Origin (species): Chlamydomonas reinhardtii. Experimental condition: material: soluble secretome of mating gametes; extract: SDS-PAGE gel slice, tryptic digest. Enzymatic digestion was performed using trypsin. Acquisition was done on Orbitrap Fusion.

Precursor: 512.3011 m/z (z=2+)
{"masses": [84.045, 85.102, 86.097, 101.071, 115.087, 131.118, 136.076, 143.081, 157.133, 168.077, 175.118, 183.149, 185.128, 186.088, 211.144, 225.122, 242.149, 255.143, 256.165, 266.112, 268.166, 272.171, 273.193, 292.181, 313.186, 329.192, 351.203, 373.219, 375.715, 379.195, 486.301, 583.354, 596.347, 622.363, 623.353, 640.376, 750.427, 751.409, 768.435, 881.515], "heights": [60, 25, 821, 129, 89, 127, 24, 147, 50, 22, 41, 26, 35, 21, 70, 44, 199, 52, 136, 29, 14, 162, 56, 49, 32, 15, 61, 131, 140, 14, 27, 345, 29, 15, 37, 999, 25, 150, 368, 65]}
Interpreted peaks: 84.045 imm. Q-NH3, 86.097 imm. L/I, 101.071 imm. Q, 115.087 a2, 143.081 b2, 157.133 internal AL-CO, 175.118 y1, 183.149 internal PI-CO, 185.128 internal AL, 186.088 internal QG, 211.144 internal PI, 242.149 internal LQ, 255.143 y2-NH3, 256.165 b3, 268.166 internal GPI, 272.171 y2, 292.181 y5^2+, 313.186 internal ALQ, 373.219 y3, 375.715 y7-H2O^2+, 486.301 y4, 583.354 y5, 622.363 y6-H2O, 623.353 y6-NH3, 640.376 y6, 750.427 y7-H2O, 751.409 y7-NH3, 768.435 y7, 881.515 y8
Putative IDs:
1. AALQGPITPR (99%)
PTMs: none
Explained intensity: 91%
Cleavages seen: 8 of 9
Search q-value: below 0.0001
Source protein: Nudix hydrolase domain-containing protein (CHLRE_08g381800v5, A0A2K3DI36)
Precursor neutral mass: 1022.588 Da
Order taken from the database: none